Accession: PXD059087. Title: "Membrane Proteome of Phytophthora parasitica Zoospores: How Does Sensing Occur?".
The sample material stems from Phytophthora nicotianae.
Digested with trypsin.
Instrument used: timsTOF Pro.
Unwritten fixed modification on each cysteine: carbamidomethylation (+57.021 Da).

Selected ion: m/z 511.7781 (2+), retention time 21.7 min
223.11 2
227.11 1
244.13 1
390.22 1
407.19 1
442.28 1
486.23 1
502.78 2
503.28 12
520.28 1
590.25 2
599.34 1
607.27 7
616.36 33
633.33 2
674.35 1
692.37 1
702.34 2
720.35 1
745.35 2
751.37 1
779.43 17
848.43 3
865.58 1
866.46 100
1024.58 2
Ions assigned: 503.28 (y(4)) | 616.36 (y(5)) | 779.43 (y(6)) | 390.22 (y(6)++) | 866.46 (y(7)) | 244.13 (b(3)) | 407.19 (b(4)) | 520.28 (b(5)) | 599.34 (y(5)-NH3) | 745.35 (b(7)-H2O) | 502.78 (prec-H2O++)
Peptide: GVSYLNEIK
Chance of being right: 0.99
Modified residues: none
Formula: C46H75N11O15
Error: -2.7 ppm
Intensity explained: 86%
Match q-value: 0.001
Precursor neutral mass: 1021.542 Da